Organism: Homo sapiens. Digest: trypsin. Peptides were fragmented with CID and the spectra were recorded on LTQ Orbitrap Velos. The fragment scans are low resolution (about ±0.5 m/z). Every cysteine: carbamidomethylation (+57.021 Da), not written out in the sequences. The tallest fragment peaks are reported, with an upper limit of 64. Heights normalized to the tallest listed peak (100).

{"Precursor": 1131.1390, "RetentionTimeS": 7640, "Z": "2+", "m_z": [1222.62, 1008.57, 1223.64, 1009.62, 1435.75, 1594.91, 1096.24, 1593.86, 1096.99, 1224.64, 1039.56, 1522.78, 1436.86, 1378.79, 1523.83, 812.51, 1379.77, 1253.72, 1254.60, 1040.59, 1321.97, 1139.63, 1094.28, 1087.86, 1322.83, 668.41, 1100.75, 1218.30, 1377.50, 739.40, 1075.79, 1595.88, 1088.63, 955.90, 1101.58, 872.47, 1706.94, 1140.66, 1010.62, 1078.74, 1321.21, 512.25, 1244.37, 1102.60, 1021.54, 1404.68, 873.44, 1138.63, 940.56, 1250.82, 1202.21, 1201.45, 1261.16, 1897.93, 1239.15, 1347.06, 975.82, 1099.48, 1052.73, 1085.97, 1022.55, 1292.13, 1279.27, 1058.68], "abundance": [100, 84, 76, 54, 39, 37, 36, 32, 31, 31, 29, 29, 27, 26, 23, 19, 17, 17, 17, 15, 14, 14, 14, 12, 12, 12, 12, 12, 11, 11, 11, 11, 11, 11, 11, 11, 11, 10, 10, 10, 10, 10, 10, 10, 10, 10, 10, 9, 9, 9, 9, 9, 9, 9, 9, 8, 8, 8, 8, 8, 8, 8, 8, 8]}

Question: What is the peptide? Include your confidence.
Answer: LLEAQIASGGVVDPVNSVFLPK[Label:13C(6)15N(2)] - 99%

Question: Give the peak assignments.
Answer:
512.25 y4+
812.51 y7+
1008.57 y9+
1222.62 y11+
1378.79 y13+
1435.75 y14+
1522.78 y15+
1593.86 y16+
1706.94 y17+
668.41 b6+
739.40 b7+
940.56 b10+
1039.56 b11+
1138.63 b12+
1253.72 b13+
1021.54 b11-H2O+
1009.62 y9+ isotope
1040.59 b11+ isotope
1223.64 y11+ isotope
1254.60 b13+ isotope
1379.77 y13+ isotope
1436.86 y14+ isotope
1523.83 y15+ isotope
1594.91 y16+ isotope

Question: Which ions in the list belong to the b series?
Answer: b6, b7, b10, b11, b12 and b13.

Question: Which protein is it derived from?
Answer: Desmoplakin (DSP, P15924), residues 2124 to 2145.

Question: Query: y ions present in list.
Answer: y4, y7, y9, y11, y13, y14, y15, y16 and y17.

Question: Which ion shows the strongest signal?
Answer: The peak at m/z 1222.62 belongs to y11+, i.e. the last 11 residues (VDPVNSVFLPK), charge 1+.